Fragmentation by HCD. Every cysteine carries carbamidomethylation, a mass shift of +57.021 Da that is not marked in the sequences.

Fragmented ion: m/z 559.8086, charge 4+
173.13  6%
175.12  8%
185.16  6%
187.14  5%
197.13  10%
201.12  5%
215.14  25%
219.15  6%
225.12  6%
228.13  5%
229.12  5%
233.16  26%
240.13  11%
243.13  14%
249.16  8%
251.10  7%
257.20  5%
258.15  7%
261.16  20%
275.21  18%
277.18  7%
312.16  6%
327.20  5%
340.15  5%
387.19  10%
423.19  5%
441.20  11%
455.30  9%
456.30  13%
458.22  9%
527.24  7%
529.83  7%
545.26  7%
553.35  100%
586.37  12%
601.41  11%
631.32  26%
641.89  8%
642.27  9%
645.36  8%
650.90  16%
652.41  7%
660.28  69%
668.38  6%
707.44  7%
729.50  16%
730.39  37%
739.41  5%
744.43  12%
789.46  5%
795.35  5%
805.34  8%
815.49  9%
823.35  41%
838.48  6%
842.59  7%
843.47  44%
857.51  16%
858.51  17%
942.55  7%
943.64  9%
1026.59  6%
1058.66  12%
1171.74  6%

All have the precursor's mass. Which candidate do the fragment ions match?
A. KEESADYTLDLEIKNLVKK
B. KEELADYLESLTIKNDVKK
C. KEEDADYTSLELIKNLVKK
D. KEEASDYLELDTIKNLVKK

Result: D, KEEASDYLELDTIKNLVKK.

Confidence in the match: 99%
Marked peaks:
| m/z | ion |
|---|---|
| 240.13 | b2-18 |
| 257.20 | y2-18 |
| 258.15 | b2 |
| 275.21 | y2 |
| 327.20 | internal NLV |
| 387.19 | b3 |
| 441.20 | b4-17 |
| 455.30 | internal KNLV |
| 458.22 | b4 |
| 527.24 | b5-18 |
| 529.83 | y9^2 |
| 545.26 | b5 |
| 586.37 | y10^2 |
| 601.41 | y5 |
| 641.89 | y11-18^2 |
| 642.27 | b6-18 |
| 650.90 | y11^2 |
| 660.28 | b6 |
| 707.44 | y12^2 |
| 729.50 | y6 |
| 795.35 | a7 |
| 805.34 | b7-18 |
| 823.35 | b7 |
| 842.59 | y7 |
| 943.64 | y8 |
| 1058.66 | y9 |
| 1171.74 | y10 |